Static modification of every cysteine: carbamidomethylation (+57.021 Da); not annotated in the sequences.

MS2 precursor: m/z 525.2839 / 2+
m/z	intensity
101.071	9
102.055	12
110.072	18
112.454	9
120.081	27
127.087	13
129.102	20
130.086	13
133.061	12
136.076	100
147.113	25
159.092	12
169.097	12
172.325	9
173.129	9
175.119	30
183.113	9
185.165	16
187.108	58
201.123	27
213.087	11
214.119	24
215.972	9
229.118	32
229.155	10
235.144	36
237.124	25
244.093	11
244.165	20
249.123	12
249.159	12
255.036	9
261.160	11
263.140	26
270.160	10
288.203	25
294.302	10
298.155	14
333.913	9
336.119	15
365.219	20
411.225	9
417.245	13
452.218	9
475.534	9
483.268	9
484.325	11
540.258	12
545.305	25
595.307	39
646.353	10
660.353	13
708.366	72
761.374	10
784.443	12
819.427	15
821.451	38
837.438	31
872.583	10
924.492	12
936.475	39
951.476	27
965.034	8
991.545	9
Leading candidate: LDIYQELR
Assignment confidence: very strong
Mods: none; Share of listed intensity explained: 35%; Cleavages seen: 7 of 7; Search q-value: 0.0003; Protein: Putative cytochrome P450 139 (cyp139, P9WPM1); Position in protein: 114-121; Species: Mycobacterium tuberculosis; Order not shown by the fragments: none
Ion assignments: 101.071 imm Q; 102.055 imm E; 136.076 imm Y; 175.119 y1; 201.123 a2; 229.118 b2; 288.203 y2; 411.225 y6^2; 417.245 y3; 545.305 y4; 708.366 y5; 821.451 y6; 936.475 y7

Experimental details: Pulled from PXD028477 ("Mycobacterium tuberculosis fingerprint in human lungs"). Organisms in this study: Homo sapiens and Mycobacterium tuberculosis H37Rv. Sample conditions: material: exhaled breath condensate; extract: total protein, trypsin digest. Proteolysis: trypsin. Acquisition instrument: Q Exactive HF-X.